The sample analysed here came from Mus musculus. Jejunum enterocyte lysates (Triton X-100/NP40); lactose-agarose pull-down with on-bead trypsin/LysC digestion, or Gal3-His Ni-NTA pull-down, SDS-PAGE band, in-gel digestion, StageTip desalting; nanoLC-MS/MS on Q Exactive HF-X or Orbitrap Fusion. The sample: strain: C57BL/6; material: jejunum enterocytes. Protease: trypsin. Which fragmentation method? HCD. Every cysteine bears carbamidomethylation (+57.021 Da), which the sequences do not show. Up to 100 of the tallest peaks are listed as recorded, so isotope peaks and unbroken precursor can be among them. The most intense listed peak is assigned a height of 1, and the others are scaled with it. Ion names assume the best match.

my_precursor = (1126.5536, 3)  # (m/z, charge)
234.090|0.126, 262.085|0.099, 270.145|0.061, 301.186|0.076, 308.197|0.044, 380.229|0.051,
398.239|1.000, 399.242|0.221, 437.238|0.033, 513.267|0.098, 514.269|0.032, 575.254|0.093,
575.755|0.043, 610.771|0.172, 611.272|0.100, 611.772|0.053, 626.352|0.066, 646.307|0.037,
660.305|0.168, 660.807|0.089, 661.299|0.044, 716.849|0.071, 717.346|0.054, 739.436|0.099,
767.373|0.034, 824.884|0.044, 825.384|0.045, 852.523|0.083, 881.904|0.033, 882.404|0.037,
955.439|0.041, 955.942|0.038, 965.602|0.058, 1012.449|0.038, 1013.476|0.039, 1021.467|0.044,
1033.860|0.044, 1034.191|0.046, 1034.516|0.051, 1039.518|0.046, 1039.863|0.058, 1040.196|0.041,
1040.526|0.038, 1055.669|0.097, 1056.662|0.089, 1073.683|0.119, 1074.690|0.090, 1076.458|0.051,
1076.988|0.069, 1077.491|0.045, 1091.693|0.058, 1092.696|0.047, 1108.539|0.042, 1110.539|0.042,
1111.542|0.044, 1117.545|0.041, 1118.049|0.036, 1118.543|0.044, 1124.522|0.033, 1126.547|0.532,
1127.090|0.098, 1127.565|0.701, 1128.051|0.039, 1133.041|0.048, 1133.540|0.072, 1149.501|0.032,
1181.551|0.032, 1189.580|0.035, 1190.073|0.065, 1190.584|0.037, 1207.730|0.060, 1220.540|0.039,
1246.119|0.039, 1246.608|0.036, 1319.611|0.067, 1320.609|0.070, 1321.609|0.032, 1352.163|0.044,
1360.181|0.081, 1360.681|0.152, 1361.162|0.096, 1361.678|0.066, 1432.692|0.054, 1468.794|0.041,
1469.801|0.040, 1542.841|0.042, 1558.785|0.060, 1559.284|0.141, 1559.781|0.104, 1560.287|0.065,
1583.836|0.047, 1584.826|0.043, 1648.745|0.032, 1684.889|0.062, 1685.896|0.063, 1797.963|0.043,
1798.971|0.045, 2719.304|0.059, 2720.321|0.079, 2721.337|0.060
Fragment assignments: 398.239 (y4); 1126.547 (p+++); 399.242 (y4 13C); 1559.284 (y28++ 13C); 234.090 (a2); 1559.781 (y28++ 13C2); 739.436 (y7); 262.085 (b2); 513.267 (y5); 852.523 (y8); 301.186 (y3); 1076.988 (b19-H2O++); 626.352 (y6); 1560.287 (y28++ 13C3); 1685.896 (y15 13C); 1684.889 (y15); 1558.785 (y28++); 965.602 (y9); 380.229 (y4-H2O); 1583.836 (y14); 1077.491 (b19-H2O++ 13C); 1798.971 (y16 13C); 308.197 (internal PPI); 1584.826 (y14 13C); 1797.963 (y16); 955.439 (b17++); 1468.794 (y13); 1469.801 (y13 13C); 955.942 (b17++ 13C); 1012.449 (b18++); 437.238 (internal PPIE); 514.269 (y5 13C)
Top candidate: CTPPIEASQCHEAVLTDNFNQLLLLDPPGK [firm, 99%]
Modifications: only the fixed ones
Formula: C147H233N39O48S2
Theoretical neutral mass: 3376.6432 Da
Bonds covered: 13 of 29
From protein: Plexin-B2 (Plxnb2, B2RXS4)
Organism: Mus musculus
Observed mass: 3376.639 Da
Order not shown by the fragments: C1-T2, P3-V14, F19-Q21, P28-K30